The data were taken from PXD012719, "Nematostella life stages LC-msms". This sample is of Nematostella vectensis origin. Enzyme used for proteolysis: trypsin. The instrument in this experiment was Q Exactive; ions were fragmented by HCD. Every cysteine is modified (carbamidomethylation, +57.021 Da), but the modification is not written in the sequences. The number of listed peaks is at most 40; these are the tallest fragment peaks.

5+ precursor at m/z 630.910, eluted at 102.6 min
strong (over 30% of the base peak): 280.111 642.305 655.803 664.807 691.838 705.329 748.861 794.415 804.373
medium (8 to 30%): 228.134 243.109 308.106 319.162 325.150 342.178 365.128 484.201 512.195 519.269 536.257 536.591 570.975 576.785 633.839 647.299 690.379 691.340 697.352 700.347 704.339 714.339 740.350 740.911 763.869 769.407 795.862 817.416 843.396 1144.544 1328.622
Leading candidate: CFGFITFRDPSVVQNVMDDKPHQLDGK
How sure: 99%
Mods: only the fixed ones; Elemental formula: C139H212N38O42S2; Calculated monoisotopic mass: 3149.5063 Da; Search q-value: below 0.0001; Precursor neutral mass: 3149.514 Da; Order not shown by the fragments: C1-F2, I5-S11, D19-K20, P21-L24, D25-K27
Ion assignments:
internal VQ	228.134
internal QN	243.109
a2	280.111
b2	308.106
y3	319.162
internal VQN	342.178
b3	365.128
a4	484.201
b4	512.195
y9 2+	519.269
y10 2+	576.785
y11 2+	642.305
b11-H2O 2+	655.803
b11 2+	664.807
y12 2+	691.838
b12-H2O 2+	705.329
b12 2+	714.339
y13-NH3 2+	740.350
y13 2+	748.861
b13 2+	763.869
y7	794.415
y14-NH3 2+	804.373